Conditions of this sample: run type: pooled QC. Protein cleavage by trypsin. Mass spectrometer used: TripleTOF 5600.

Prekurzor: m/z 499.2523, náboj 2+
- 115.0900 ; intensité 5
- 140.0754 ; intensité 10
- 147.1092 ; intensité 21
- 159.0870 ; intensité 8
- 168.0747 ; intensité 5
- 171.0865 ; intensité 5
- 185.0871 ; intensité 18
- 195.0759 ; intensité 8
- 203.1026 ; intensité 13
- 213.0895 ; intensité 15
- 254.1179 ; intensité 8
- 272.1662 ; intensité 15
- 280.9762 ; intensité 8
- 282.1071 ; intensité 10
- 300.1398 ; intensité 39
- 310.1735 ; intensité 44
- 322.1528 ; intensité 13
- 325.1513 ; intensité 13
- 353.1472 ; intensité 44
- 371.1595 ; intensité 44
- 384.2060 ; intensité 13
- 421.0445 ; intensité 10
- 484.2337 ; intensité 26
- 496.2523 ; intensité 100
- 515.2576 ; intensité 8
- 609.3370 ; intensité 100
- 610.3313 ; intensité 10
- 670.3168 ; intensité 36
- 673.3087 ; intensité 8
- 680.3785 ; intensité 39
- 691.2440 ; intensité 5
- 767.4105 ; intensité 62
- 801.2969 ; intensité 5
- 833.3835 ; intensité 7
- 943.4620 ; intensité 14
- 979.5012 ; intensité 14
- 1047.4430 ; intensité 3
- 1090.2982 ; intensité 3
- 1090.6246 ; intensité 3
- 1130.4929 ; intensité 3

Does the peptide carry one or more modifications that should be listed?
No.

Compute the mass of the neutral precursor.
Neutral mass = 2 × (m/z − 1.00728) = 996.490 Da.

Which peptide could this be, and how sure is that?
1) ETSALWYK | very strong

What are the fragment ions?
y3	496.2523
y4	609.3370
y6	767.4105
y2	310.1735
b4-H2O	371.1595
y5	680.3785
b6-H2O	670.3168
b5-H2O	484.2337
b2-H2O	213.0895
a2	203.1026
y6++	384.2060
b7-H2O	833.3835

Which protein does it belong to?
Myomesin-1 (MYOM1, E6ZJ46), residues 1352 to 1359; number of other genes with the same peptide: 1.

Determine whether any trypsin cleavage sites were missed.
Missed sites: 0.

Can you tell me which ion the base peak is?
m/z 496.2523 is assigned as y3, that is, the last 3 residues (WYK), charge 1+.

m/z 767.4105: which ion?
At m/z 767.4105 the ion is y6, which denotes the last 6 residues (SALWYK), charge 1+.